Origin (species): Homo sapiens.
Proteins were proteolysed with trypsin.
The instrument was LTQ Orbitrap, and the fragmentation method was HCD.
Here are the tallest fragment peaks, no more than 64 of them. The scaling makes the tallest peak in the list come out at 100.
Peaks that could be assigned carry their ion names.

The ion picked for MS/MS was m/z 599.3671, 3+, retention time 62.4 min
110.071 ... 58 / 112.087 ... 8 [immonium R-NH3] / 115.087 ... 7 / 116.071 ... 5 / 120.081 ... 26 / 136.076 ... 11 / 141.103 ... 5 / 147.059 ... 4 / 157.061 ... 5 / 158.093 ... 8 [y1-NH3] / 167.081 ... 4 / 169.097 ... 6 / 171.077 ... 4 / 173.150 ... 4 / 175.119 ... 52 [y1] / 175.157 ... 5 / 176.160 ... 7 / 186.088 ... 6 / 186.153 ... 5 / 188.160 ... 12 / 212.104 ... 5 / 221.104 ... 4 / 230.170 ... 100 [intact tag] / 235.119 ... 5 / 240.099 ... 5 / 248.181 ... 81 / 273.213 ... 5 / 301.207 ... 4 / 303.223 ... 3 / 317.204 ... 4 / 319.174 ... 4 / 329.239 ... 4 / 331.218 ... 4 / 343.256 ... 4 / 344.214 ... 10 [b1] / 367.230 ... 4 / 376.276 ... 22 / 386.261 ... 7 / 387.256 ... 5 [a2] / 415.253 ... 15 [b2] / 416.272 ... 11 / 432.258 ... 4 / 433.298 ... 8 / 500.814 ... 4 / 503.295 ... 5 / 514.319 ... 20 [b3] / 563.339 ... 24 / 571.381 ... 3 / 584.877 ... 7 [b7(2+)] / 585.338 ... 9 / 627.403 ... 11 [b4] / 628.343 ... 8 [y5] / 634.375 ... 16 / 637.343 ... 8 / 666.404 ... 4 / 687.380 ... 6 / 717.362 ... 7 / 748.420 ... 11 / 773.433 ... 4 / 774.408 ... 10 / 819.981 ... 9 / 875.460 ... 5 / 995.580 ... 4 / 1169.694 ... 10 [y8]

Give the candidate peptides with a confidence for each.
[+229.1629]-NAVLPSK[+229.1629]PLQDR - 0.98

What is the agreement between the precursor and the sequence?
Referenced to the computed m/z of 599.3647, the error is +4.1 ppm.

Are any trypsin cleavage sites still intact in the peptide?
None present.

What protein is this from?
Zinc finger and BTB domain-containing protein 21 (ZBTB21, Q9ULJ3), residues 238 to 249.